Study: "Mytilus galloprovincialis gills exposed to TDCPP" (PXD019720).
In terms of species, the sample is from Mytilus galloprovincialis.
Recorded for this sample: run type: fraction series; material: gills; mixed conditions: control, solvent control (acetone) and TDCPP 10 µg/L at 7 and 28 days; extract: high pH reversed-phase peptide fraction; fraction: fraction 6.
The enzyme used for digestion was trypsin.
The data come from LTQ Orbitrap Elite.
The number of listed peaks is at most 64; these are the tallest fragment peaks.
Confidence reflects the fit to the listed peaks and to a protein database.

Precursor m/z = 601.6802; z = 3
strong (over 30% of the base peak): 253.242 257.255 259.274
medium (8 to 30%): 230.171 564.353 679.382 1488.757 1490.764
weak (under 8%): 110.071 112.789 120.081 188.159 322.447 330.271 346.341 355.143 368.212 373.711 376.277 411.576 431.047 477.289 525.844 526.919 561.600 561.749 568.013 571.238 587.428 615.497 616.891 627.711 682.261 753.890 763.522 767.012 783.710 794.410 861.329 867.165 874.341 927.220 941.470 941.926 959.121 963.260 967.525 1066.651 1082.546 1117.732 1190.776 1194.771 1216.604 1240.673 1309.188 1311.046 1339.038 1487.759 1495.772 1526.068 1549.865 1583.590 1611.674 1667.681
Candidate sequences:
1. (tmt)-K(tmt)QFFDDTSK(tmt) [90%]
Modifications: a TMT 6/10/11-plex tag on the N-terminus, a TMT 6/10/11-plex tag on K1 and a TMT 6/10/11-plex tag on K9 | Formula: C74[13C]12H134N15[15N]3O23 | Monoisotopic mass: 1802.0183 Da | Mass error: +0.3 ppm | Intensity explained: 16% | Bond coverage: 6 of 8 | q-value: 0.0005 | Protein match: Switch-associated protein 70 (MGAL_10B037953, A0A8B6D599) | Residues: 362-370 | Taxon: Mytilus galloprovincialis | Neutral mass: 1802.019 Da | Order not fixed by the main ion series: Q2-F3, T7-S8
Peaks accounted for: 230.17 cleaved tag | 564.35 y3 | 679.38 y4 | 376.28 y1 | 794.41 y5 | 587.43 b1 | 1216.60 y8 | 941.47 y6 | 120.08 imm(F)